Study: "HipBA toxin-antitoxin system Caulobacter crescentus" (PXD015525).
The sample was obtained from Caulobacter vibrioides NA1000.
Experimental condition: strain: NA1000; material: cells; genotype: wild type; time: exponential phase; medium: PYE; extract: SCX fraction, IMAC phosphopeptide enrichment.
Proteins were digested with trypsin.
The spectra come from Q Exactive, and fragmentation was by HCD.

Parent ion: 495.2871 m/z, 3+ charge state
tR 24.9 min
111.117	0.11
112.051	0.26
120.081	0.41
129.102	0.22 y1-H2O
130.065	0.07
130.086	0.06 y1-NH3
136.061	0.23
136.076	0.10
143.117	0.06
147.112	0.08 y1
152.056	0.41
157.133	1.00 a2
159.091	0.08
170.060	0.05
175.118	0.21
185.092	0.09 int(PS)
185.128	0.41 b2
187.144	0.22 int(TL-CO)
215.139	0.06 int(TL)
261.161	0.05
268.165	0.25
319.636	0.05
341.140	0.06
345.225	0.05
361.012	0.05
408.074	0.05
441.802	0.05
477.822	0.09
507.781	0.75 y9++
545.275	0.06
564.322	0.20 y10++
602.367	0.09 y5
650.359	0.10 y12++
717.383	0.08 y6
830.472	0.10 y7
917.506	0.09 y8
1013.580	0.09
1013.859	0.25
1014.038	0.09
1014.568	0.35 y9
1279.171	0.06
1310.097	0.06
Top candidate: ALATLPSLDELRGK 99%
PTMs: none | Calculated monoisotopic mass: 1482.8406 Da | Mass error: -0.8 ppm | Intensity explained: 54% | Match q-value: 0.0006 | Protein match: Large ribosomal subunit protein uL10 (rplJ, B8GZW1) | Position in protein: 123-136 | Precursor neutral mass: 1482.839 Da | Order not shown by the fragments: A1-L2, A3-T4, E10-G13